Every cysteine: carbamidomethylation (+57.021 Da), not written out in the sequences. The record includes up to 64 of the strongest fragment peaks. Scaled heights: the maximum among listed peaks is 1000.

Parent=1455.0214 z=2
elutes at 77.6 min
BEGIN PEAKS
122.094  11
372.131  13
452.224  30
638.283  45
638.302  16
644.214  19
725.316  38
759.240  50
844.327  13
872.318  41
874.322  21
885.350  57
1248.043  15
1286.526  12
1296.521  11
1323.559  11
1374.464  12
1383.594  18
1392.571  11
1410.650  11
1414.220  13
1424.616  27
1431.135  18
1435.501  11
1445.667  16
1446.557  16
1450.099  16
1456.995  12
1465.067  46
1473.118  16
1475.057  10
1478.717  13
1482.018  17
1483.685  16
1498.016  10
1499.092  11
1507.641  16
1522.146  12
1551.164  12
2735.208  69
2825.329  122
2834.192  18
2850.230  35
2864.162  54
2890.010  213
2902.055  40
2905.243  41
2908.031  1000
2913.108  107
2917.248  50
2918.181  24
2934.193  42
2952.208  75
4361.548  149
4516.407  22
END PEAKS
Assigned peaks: 452.224 = y3, 638.283 = y5, 725.316 = y6, 885.350 = y7, 1435.501 = y11
Sequence: WEHCDIQDCTEDCM[+15.9949]QCSGENYR (prob. 60%)
Measured neutral mass: 2908.028 Da

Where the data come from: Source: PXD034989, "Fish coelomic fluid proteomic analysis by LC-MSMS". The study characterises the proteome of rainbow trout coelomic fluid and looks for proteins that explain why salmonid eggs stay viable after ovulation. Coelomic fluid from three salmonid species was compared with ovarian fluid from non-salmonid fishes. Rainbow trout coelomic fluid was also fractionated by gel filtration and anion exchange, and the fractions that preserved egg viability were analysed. Proteins were cut into peptides with trypsin. These spectra were measured on timsTOF Pro.